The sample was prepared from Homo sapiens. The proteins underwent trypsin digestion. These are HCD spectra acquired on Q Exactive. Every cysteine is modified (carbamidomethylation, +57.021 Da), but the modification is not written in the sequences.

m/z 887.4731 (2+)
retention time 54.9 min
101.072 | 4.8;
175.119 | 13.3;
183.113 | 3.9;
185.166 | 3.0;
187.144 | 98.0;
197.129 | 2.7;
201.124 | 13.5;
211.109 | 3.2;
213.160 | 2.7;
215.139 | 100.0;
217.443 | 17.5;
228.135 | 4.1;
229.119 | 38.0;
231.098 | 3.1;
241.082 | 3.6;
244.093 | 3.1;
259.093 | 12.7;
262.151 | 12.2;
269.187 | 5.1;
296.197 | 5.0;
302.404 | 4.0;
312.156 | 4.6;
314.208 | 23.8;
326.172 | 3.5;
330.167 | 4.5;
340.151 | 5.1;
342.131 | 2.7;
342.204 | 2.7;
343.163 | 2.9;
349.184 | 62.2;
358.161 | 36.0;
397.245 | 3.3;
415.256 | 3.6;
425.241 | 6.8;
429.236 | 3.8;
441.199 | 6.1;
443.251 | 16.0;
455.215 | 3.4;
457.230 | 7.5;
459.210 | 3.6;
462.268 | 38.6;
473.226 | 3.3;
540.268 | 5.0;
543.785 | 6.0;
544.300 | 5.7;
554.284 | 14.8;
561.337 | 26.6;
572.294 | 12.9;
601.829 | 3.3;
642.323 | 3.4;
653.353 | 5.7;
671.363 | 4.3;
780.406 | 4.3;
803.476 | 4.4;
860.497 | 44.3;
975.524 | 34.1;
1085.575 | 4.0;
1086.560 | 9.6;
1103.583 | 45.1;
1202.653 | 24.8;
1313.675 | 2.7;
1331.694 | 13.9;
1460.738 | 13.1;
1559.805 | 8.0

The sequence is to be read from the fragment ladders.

For precursor m/z 887.4731 and charge 2+: neutral mass 1772.932 Da.

In the y series, reading runs from the C-terminus and begins at water plus a proton (19.018):
y1 175.119: +156.101 = R
y2 262.151: +87.032 = S
y3 349.184: +87.033 = S
y4 462.268: +113.084 = L/I
y5 561.337: +99.069 = V
y(n) 803.476: +242.139 = possibly E + L/I, or K + N (order not shown)
y(n) 860.497: +57.021 = G
y(n) 975.524: +115.027 = D
y(n) 1103.583: +128.059 = Q
y(n) 1202.653: +99.070 = V
y(n) 1331.694: +129.041 = E
y(n) 1460.738: +129.044 = E
y(n) 1559.805: +99.067 = V
What remains between the final y ion and the whole peptide (MH+)? 214.13 = possibly L/I + T (order not shown)

b ions, from the N-terminus, starting at a proton (1.007):
b2 215.139: +214.132 = possibly L/I + T (order not shown)
b3 314.208: +99.069 = V
b4 443.251: +129.043 = E
b5 572.294: +129.043 = E
b6 671.363: +99.069 = V

Reading, N- to C-terminus: [214.132]VEEVQDG[242.139]VLSSR (unresolved stretches are given as masses). Any L could be I.

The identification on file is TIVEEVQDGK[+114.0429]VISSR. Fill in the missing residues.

214.132 = TI (calculated 214.132)
242.139 = K[+114.0429] (calculated 242.138)
Total: 1772.927 Da calculated, 1772.932 Da from the precursor.

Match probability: 99%
Marked peaks: 175.119 -> y1 | 262.151 -> y2 | 349.184 -> y3 | 462.268 -> y4 | 561.337 -> y5 | 803.476 -> y6 | 860.497 -> y7 | 975.524 -> y8 | 1103.583 -> y9 | 1202.653 -> y10 | 601.829 -> y10 2+ | 1331.694 -> y11 | 1460.738 -> y12 | 1559.805 -> y13 | 780.406 -> y13 2+ | 215.139 -> b2 | 314.208 -> b3 | 443.251 -> b4 | 572.294 -> b5 | 671.363 -> b6 | 1085.575 -> y9-H2O | 1086.560 -> y9-NH3 | 543.785 -> y9-NH3 2+ | 1313.675 -> y11-H2O | 197.129 -> b2-H2O | 296.197 -> b3-H2O | 425.241 -> b4-H2O | 554.284 -> b5-H2O | 653.353 -> b6-H2O | 187.144 -> a2 | 415.256 -> a4 | 544.300 -> a5 | 183.113 -> IS-H2O internal | 185.166 -> IV-CO internal | 201.124 -> IS internal | 211.109 -> VE-H2O internal | 213.160 -> IV internal | 228.135 -> VQ internal | 229.119 -> VE internal | 231.098 -> EE-CO internal | 241.082 -> EE-H2O internal | 244.093 -> QD internal | 259.093 -> EE internal | 340.151 -> VEE-H2O internal | 342.204 -> IVE internal | 343.163 -> VQD internal | 358.161 -> VEE internal | 457.230 -> VEEV internal | 101.072 -> Imm-Q